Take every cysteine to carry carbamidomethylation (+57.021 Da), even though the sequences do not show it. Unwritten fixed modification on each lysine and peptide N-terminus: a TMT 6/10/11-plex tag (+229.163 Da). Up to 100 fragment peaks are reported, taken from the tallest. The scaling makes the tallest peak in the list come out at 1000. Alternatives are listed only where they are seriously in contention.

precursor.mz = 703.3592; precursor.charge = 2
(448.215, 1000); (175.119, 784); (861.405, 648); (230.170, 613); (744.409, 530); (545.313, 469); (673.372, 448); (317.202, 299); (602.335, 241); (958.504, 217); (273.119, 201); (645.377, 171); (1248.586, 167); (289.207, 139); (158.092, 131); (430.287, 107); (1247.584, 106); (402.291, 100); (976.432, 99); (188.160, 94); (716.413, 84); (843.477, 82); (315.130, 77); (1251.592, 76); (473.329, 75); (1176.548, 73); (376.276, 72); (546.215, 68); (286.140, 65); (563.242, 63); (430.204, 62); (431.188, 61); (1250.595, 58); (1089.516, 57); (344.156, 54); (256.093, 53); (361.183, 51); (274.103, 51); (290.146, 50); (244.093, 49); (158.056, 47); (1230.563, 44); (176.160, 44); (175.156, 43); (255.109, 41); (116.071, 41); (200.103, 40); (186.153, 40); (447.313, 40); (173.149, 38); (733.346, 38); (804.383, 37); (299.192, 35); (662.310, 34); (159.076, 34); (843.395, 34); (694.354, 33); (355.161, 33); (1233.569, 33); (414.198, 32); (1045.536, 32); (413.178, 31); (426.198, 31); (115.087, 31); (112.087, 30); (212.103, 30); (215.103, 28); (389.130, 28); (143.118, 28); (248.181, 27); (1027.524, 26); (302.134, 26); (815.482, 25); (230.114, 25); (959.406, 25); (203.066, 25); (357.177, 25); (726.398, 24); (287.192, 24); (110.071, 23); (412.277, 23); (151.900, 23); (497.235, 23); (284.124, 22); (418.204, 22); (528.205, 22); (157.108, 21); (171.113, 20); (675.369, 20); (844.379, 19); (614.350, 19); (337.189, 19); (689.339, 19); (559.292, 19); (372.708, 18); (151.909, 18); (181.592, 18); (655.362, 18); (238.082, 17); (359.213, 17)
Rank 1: SLDGAAVDSADR, probability 99%
Molecular formula: C54[13C]4H97N16[15N]O23
Mass error: -0.7 ppm
Intensity explained: 82%
Cleavages seen: 11 of 11
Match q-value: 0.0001
Stretches of unproven order: none
Marked peaks: 112.087: R-NH3 immonium, 143.118: int. AV-CO, 157.108: y1-H2O, 158.092: y1-NH3, 159.076: int. SA, 171.113: int. AV, 175.119: y1, 200.103: int. GAA, 203.066: int. DS, 215.103: int. VD, 230.170: tag ion, 244.093: int. DGA, 256.093: int. DSA-H2O, 273.119: y2-NH3, 274.103: int. DSA, 284.124: int. VDS-H2O, 286.140: int. LDG, 289.207: a1, 290.146: y2, 302.134: int. VDS, 315.130: int. DGAA, 317.202: b1, 344.156: y3-NH3, 357.177: int. LDGA, 361.183: y3, 389.130: int. DSAD, 402.291: a2, 412.277: b2-H2O, 430.204: y4-H2O, 430.287: b2, 431.188: y4-NH3, 448.215: y4, 545.313: b3, 546.215: y5-NH3, 563.242: y5, 602.335: b4, 645.377: a5, 655.362: b5-H2O, 662.310: y6, 673.372: b5, 694.354: precursor-H2O²⁺, 716.413: a6, 726.398: b6-H2O, 733.346: y7, 744.409: b6, 804.383: y8, 815.482: a7, 843.395: y9-H2O, 843.477: b7, 844.379: y9-NH3, 861.405: y9, 958.504: b8, 959.406: y10-NH3, 976.432: y10, 1027.524: b9-H2O, 1045.536: b9, 1089.516: y11

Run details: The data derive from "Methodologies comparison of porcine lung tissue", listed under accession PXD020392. The sample derives from Sus scrofa domesticus. Experimental condition: material: lung tissue; tmt mix: control and hydrogen sulfide inhalation lung samples; fraction: fraction 4. Digestion enzyme: trypsin. The measurements used Orbitrap Fusion Lumos as the mass spectrometer and HCD for fragmentation.